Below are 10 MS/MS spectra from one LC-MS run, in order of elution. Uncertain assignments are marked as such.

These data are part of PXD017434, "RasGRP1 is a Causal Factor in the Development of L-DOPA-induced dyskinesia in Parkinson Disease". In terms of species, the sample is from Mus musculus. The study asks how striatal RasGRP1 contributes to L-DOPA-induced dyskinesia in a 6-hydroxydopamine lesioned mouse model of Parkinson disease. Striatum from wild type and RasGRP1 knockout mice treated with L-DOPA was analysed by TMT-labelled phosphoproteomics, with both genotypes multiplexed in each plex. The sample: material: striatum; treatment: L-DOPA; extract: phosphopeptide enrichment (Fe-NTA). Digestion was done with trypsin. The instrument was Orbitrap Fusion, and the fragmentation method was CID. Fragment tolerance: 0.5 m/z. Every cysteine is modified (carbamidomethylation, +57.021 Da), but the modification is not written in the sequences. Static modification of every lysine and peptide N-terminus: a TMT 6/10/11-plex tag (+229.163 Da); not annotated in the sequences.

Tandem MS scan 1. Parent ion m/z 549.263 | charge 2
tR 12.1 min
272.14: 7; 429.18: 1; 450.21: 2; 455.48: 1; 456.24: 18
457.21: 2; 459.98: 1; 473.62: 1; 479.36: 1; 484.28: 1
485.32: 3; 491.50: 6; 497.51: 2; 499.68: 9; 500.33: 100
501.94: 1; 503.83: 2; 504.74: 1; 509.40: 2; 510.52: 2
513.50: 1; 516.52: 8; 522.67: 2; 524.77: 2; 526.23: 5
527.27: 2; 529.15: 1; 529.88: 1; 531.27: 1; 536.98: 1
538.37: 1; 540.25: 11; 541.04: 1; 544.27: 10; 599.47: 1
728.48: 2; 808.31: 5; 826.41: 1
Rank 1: SASS(ph)PSPR, probability 20% or S(ph)ASSPSPR, probability 15% or SAS(ph)SPSPR, probability 5%
Annotated peaks, taking the likeliest candidate: parent-98^2 at 500.33, y4 at 456.24, parent-18^2 at 540.25, b4-98 at 544.27, y2 at 272.14, b6-18 at 808.31

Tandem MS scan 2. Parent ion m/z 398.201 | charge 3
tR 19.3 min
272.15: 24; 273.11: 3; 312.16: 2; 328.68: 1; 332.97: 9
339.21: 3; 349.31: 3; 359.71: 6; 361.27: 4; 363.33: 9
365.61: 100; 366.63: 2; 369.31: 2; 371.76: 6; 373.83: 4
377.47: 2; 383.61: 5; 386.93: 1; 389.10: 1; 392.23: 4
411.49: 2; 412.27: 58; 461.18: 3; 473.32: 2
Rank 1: no confident match

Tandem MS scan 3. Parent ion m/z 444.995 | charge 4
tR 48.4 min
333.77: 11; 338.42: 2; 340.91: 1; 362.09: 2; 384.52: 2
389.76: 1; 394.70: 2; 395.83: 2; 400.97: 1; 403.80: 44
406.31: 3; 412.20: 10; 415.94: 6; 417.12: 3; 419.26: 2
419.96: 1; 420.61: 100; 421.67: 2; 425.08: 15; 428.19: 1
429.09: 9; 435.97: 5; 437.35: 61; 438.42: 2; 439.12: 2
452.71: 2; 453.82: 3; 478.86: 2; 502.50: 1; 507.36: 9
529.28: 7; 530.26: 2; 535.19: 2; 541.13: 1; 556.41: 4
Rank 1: VAEHGT(ph)PKPFR, probability 70%
Annotated peaks: parent-98^4 at 420.61, y5^2 at 437.35, b6-98^2 at 403.80, b4^2 at 333.77, y7-98^2 at 507.36, b3 at 529.28, y7^2 at 556.41, b3 iso1 at 530.26, y3 at 419.26

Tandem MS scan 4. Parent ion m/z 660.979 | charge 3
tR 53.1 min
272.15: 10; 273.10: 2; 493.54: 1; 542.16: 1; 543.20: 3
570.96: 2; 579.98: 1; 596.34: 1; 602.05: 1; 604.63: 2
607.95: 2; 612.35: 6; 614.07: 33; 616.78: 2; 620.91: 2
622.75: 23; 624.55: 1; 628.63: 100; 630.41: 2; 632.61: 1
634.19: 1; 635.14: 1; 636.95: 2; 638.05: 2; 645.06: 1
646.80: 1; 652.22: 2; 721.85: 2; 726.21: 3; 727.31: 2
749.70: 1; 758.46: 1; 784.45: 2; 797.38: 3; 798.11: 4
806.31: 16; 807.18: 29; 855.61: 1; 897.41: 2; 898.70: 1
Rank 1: none found

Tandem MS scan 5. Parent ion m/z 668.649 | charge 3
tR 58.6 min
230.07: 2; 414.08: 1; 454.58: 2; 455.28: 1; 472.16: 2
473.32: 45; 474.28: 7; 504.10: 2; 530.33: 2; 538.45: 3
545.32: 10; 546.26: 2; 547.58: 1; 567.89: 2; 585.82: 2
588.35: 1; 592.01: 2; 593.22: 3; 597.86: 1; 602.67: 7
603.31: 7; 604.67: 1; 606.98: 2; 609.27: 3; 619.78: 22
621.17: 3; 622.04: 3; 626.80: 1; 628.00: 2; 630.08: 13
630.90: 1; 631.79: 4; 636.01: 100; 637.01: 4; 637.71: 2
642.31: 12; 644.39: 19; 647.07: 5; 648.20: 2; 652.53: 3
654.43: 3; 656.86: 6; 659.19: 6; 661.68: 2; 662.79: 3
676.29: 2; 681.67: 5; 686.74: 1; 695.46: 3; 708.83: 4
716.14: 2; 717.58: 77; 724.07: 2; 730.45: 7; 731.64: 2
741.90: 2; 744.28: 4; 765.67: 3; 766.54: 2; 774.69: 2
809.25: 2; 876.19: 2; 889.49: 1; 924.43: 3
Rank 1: no reliable match

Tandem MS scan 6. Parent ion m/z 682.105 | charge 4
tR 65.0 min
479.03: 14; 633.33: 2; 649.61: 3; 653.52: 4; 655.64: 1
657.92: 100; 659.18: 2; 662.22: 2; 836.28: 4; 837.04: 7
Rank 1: KFQEQECPPS(ph)PEPTRK, probability 55%
Annotated peaks: parent-98^4 at 657.92, y6^2 at 479.03, b10-98^2 at 836.28, y3 at 633.33

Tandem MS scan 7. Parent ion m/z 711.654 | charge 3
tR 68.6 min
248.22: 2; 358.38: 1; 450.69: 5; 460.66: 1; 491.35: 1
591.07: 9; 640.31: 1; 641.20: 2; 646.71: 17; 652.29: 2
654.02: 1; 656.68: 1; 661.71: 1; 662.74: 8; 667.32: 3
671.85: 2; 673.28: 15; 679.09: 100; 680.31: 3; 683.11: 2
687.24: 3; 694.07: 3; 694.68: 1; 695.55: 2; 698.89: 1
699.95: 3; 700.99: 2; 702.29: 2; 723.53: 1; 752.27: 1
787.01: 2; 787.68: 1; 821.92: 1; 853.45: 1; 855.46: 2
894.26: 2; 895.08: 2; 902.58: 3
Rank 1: none found

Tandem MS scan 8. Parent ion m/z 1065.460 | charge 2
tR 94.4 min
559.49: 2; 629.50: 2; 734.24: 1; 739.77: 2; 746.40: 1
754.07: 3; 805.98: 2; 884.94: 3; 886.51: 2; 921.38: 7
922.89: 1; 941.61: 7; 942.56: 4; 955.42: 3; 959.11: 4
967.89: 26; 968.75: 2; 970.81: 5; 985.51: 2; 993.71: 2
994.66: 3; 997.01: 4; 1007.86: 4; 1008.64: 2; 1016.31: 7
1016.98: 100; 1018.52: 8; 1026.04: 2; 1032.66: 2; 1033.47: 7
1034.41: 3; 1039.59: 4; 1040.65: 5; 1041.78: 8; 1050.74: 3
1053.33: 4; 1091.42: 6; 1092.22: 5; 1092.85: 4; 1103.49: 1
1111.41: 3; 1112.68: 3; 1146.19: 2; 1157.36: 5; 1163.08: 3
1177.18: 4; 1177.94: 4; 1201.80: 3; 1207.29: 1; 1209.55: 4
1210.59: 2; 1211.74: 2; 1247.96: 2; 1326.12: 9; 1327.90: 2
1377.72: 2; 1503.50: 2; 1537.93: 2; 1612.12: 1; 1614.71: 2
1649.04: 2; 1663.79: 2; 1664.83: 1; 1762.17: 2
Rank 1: no peptide assigned

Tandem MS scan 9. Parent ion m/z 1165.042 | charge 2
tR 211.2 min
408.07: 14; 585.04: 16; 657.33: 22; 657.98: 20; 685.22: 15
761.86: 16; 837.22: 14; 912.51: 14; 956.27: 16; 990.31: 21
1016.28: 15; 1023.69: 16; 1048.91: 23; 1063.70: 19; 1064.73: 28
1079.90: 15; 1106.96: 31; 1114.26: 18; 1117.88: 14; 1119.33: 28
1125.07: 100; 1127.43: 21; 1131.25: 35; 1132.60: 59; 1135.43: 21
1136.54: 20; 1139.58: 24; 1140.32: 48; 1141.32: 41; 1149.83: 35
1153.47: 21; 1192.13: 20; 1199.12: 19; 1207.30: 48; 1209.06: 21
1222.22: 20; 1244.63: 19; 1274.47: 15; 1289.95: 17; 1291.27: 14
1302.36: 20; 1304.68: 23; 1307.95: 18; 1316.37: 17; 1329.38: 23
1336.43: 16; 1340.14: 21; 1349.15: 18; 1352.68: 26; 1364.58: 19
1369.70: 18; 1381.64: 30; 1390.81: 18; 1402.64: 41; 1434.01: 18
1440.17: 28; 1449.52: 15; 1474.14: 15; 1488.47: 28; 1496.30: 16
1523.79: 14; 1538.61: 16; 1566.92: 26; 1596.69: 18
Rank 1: unidentified

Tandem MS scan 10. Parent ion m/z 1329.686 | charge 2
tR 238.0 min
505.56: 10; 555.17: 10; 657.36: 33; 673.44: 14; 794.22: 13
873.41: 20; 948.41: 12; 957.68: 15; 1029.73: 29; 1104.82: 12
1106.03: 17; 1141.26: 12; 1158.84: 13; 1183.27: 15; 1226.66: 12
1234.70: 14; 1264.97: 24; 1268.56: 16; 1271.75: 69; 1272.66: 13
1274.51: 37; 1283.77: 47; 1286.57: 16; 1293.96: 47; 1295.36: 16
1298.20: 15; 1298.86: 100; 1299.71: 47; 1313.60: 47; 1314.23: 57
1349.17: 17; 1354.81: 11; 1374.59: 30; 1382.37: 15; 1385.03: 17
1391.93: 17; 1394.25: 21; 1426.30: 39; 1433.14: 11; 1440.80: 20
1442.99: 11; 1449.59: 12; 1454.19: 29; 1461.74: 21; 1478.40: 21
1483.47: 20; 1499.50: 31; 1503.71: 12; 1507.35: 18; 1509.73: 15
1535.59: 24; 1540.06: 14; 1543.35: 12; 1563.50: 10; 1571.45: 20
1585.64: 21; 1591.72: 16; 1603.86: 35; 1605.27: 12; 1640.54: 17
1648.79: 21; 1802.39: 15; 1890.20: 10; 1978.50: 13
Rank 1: FLSEVFAQLTDEATDDDKR, probability 35% or RPVDNFPESDLSFRHADLGTR, probability 10%
Annotated peaks, taking the likeliest candidate: y9 at 1293.96, b9 at 1264.97